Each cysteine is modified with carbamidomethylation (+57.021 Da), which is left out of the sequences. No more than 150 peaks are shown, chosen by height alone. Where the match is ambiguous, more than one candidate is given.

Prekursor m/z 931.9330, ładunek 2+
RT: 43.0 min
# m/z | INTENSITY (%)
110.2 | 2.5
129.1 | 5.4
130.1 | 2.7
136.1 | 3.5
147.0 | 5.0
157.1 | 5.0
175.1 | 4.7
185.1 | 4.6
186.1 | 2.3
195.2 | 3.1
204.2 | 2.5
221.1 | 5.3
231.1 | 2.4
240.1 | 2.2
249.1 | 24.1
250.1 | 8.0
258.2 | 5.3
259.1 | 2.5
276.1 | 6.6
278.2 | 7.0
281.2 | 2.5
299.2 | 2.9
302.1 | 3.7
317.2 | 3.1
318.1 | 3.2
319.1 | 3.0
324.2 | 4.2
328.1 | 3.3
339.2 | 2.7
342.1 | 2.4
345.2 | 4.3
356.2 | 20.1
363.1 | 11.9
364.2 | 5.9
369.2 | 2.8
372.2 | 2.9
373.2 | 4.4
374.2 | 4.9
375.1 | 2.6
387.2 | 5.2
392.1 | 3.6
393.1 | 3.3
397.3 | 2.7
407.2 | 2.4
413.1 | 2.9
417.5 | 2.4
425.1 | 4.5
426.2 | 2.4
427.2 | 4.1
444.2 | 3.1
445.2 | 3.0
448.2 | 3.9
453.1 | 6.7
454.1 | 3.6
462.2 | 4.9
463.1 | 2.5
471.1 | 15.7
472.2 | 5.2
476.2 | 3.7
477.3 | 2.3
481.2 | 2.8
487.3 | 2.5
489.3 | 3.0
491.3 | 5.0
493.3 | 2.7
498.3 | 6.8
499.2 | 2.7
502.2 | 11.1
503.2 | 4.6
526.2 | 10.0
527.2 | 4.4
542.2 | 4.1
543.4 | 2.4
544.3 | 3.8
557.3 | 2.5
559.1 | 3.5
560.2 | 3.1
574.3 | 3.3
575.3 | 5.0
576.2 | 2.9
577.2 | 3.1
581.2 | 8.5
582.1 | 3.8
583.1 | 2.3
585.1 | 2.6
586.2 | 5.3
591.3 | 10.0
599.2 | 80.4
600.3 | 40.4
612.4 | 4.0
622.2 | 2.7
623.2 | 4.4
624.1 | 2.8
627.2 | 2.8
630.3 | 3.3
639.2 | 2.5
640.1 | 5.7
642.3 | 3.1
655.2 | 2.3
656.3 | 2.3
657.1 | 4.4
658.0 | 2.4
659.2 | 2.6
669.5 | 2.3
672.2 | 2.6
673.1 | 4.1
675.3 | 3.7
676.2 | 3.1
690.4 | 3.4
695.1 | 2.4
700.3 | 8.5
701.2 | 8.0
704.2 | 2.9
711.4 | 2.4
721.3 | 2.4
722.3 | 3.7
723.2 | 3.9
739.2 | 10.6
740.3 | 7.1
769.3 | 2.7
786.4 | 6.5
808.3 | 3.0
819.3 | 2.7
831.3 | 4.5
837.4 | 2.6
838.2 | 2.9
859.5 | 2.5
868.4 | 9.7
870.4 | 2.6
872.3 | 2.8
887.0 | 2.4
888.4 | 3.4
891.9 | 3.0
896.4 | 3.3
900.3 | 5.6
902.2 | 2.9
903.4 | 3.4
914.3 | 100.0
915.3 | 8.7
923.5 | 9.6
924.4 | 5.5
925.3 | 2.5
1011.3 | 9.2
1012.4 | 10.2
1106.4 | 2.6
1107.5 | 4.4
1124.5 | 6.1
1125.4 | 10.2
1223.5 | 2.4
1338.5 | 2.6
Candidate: M[+15.9949]TNYNVISSHTPPEEK 0.99
Chemical formula: C79H123N21O29S
Monoisotopic mass: 1861.8516 Da
Explained intensity: 32%
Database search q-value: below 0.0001
Source protein: Putative acetyltransferase (SPN3US_0088, G5DEI1)
Position in protein: 124-139
Annotation: 147.0 is y1, 276.1 is y2, 502.2 is y4, 599.2 is y5, 700.3 is y6, 837.4 is y7, 1011.3 is y9, 1124.5 is y10, 1223.5 is y11, 249.1 is b2, 363.1 is b3, 526.2 is b4, 640.1 is b5, 739.2 is b6, 387.2 is y3-18, 581.2 is y5-18, 1107.5 is y10-17, 622.2 is b5-18, 623.2 is b5-17, 722.3 is b6-17, 221.1 is a2, 503.2 is y4 isotope, 527.2 is b4 isotope, 582.1 is y5-18 isotope, 600.3 is y5 isotope

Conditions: Organism of origin: Salmonella phage SPN3US. Sample details: material: cells; medium: M9CA medium with glucose. The peptides result from digestion with trypsin. The instrument was Orbitrap Fusion Lumos. The fragment scans are low resolution (about ±0.5 m/z).